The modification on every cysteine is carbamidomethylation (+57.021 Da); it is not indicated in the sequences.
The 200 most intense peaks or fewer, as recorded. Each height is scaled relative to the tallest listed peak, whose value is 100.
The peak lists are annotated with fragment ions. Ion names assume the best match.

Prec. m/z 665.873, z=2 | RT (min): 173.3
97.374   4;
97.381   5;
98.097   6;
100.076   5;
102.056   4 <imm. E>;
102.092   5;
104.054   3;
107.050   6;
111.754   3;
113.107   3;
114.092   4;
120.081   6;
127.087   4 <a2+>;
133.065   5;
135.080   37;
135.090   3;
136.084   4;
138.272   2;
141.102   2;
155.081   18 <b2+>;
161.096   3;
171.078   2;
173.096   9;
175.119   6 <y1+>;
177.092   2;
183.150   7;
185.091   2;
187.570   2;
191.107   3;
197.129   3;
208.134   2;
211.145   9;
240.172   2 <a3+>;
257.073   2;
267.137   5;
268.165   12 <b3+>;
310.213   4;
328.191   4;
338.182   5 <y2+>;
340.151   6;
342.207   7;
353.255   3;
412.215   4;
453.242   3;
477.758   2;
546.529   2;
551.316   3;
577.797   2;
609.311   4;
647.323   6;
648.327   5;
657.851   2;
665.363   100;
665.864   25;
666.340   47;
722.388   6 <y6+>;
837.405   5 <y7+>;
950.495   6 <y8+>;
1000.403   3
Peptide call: PGLLLDIAAEYR
Match probability: 99%
PTMs: none | Elemental formula: C61H99N15O18 | Calculated mass: 1329.7293 Da | Intensity explained: 15% | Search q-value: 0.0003 | Observed mass: 1329.731 Da | Specificity: one end was not made by the enzyme | Order not shown by the fragments: P1-G2, I7-E10

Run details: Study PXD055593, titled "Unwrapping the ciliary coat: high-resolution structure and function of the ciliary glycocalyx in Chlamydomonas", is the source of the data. Species of origin: Chlamydomonas reinhardtii. The sample: strain: M32; genotype: wild type; material: isolated cilia. Proteolysis: trypsin. The measurements used Q Exactive HF as the mass spectrometer and HCD for fragmentation.